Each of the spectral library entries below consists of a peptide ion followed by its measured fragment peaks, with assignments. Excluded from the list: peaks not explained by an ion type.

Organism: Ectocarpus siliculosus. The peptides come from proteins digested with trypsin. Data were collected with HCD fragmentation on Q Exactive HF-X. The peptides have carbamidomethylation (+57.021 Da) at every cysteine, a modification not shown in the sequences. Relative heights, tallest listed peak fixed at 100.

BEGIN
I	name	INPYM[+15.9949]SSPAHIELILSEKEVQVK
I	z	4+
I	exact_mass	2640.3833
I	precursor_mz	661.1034
# | Peak m/z | rel_int % | annotation
1 | 200.140 | 19 | a2
2 | 211.108 | 28 | b2-NH3
3 | 228.135 | 58 | b2
4 | 246.181 | 14 | y2
5 | 408.159 | 21 | internal-PYM[+15.9949]
6 | 473.307 | 14 | y4
7 | 530.309 | 14 | y9++
8 | 602.353 | 23 | y5
9 | 604.321 | 90 | y21++++
10 | 604.572 | 100 | y21++++ iso1
11 | 611.692 | 14 | y16+++
12 | 707.913 | 19 | y12++
13 | 718.721 | 23 | y19+++
14 | 730.451 | 17 | y6
15 | 764.458 | 17 | y13++
16 | 773.078 | 16 | y20+++
17 | 805.428 | 46 | y21+++
18 | 832.979 | 13 | y14++
19 | 859.497 | 13 | y7
20 | 917.029 | 38 | y16++
21 | 946.522 | 46 | y8
22 | 1004.063 | 29 | y18++
23 | 1059.607 | 37 | y9
24 | 1077.582 | 23 | y19++
25 | 1172.691 | 11 | y10
26 | 1414.819 | 15 | y12
END
Match confidence: 0.99